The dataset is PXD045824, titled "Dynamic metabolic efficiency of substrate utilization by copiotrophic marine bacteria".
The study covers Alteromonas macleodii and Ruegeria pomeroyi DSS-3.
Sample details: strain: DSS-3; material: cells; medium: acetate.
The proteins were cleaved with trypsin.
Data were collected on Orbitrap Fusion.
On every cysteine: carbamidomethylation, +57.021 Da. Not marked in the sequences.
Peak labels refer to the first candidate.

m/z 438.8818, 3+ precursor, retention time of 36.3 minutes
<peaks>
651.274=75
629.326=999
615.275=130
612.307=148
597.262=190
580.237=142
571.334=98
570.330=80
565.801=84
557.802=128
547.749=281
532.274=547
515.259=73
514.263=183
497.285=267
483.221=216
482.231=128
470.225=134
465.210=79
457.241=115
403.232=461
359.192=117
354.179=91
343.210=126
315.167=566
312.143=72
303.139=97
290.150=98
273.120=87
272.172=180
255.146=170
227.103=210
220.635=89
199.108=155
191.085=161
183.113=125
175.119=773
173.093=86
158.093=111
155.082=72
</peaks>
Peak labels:
ion	m/z
y1	175.12
y3	403.23
y4	532.27
y5	629.33
b3	315.17
b6	615.28
y1-NH3	158.09
y2-NH3	273.12
y4-H2O	514.26
b4-H2O	354.18
b5-H2O	483.22
b6-H2O	597.26
int. PE-CO	199.11
int. PE	227.10
Call: EGKGENAPEIDR - very strong, 99%
Monoisotopic mass: 1313.6212 Da | Mass error: +1.8 ppm | Intensity explained: 59% | Bond coverage: 6 of 11 | Protein match: Restriction endonuclease BglII (SPO0928, Q5LUX4) | Measured neutral mass: 1313.624 Da | Residues the ladder does not order: E1-K3, G4-N6, I10-D11